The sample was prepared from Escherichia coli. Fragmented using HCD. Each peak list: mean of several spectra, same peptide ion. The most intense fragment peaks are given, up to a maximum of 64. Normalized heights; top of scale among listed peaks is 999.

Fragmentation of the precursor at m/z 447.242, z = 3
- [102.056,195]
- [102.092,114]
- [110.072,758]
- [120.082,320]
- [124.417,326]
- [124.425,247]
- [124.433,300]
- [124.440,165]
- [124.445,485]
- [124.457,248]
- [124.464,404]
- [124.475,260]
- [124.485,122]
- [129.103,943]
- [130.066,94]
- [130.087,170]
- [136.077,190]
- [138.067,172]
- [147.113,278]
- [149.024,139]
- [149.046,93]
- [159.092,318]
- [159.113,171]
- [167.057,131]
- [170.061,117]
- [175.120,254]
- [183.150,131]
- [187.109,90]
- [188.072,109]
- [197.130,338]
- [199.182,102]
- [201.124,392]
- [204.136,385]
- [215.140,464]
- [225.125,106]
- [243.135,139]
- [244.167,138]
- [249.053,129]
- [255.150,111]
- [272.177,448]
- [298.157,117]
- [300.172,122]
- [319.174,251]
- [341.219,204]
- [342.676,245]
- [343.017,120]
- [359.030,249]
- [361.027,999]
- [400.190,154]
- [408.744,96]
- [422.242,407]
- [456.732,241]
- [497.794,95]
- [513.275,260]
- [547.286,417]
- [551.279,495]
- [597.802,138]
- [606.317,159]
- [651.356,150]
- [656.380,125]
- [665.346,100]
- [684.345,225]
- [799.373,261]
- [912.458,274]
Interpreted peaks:
ion	m/z
Imm-E	102.056
Imm-H	110.072
Imm-W	159.092
y(1)	175.120
b(2)-NH3	298.157
y(3)	319.174
y(6)^2	342.676
y(7)^2	400.190
y(8)^2	456.732
y(9)^2	513.275
y(5)	547.286
y(10)-NH3^2	597.802
y(10)^2	606.317
b(5)	656.380
y(6)	684.345
y(7)	799.373
y(8)	912.458
Ranked matches:
1) KWILDHVEGSR (near certain)
Modified residues: none
Molecular formula: C60H94N18O17
Calculated monoisotopic mass: 1338.7044 Da
Explained intensity: 27%
Bonds covered: 8 of 10
Species: Escherichia coli